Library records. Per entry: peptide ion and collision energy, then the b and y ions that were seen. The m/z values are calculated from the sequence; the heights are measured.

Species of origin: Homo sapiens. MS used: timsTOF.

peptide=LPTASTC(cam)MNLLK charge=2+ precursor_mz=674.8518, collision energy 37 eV
312.192 65 b3
373.281 43 y3
383.229 88 b4
487.324 63 y4
571.309 79 b6
618.364 12 y5
731.339 82 b7
778.395 88 y6
862.380 49 b8
879.443 40 y7
966.475 56 y8
976.423 40 b9
1037.512 70 y9
1089.507 28 b10
1138.559 100 y10
1235.612 45 y11

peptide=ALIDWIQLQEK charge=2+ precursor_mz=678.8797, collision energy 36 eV
517.298 89 y4
599.319 19 b5
645.357 66 y5
758.441 74 y6
944.520 100 y7
1059.547 72 y8
1172.631 62 y9

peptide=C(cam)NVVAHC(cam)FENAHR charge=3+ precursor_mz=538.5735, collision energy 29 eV
275.081 71 b2
312.178 55 y2
374.149 100 b3
467.203 56 y7++
473.218 31 b4
497.258 39 y4
535.733 74 y8++
544.255 18 b5
571.251 47 y9++
620.786 43 y10++
670.320 47 y11++
773.369 40 y6
933.400 40 y7
1070.458 24 y8

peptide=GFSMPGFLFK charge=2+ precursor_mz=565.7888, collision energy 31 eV
292.129 100 b3
294.181 69 y2
708.408 67 y6
839.448 61 y7
926.480 51 y8

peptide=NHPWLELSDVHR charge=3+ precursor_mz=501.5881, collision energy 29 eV
252.109 13 b2
307.156 22 y5++
312.178 16 y2
349.162 18 b3
363.698 3 y6++
411.246 17 y3
489.246 13 b8++
526.273 21 y4
535.241 13 b4
577.801 15 y9++
596.293 16 b10++
613.305 100 y5
626.328 17 y10++
648.325 26 b5
726.389 51 y6
777.368 49 b6
855.432 22 y7
890.452 9 b7
968.516 9 y8
1092.511 10 b9
1154.595 10 y9